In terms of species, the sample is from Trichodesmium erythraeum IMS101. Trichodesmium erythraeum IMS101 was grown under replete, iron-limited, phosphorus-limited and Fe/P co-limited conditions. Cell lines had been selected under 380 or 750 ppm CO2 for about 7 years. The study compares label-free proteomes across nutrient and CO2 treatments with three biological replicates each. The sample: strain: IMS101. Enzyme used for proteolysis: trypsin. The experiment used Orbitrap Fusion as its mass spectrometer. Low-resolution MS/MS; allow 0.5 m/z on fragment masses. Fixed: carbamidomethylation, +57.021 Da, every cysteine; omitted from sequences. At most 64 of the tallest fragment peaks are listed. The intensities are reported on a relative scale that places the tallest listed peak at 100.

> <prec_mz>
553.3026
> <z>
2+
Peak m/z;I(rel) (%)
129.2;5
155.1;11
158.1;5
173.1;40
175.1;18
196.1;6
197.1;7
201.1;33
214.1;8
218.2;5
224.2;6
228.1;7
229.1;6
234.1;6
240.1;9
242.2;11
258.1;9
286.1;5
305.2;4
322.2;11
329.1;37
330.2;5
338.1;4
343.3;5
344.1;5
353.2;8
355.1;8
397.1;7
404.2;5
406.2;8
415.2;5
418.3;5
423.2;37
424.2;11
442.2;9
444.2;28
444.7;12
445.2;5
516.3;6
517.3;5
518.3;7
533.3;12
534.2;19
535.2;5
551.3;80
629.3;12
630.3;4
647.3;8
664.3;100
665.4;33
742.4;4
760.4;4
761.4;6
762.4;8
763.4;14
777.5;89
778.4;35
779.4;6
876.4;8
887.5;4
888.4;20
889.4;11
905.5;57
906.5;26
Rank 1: AEQLLQTFR
Chance of being right: 99%
Other candidates: none
Calculated mass: 1104.5928 Da
Mass error: -1.9 ppm
Bonds covered: 7 of 8
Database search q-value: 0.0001
Species: Trichodesmium erythraeum
Neutral mass: 1104.591 Da
Order not shown by the fragments: A1-E2
Annotation:
175.1 y1
322.2 y2
423.2 y3
551.3 y4
664.3 y5
777.5 y6
905.5 y7
201.1 b2
329.1 b3
442.2 b4
158.1 y1-17
305.2 y2-17
406.2 y3-17
533.3 y4-18
534.2 y4-17
647.3 y5-17
760.4 y6-17
887.5 y7-18
888.4 y7-17
173.1 a2
535.2 y4-17 isotope
665.4 y5 isotope
778.4 y6 isotope
889.4 y7-17 isotope
906.5 y7 isotope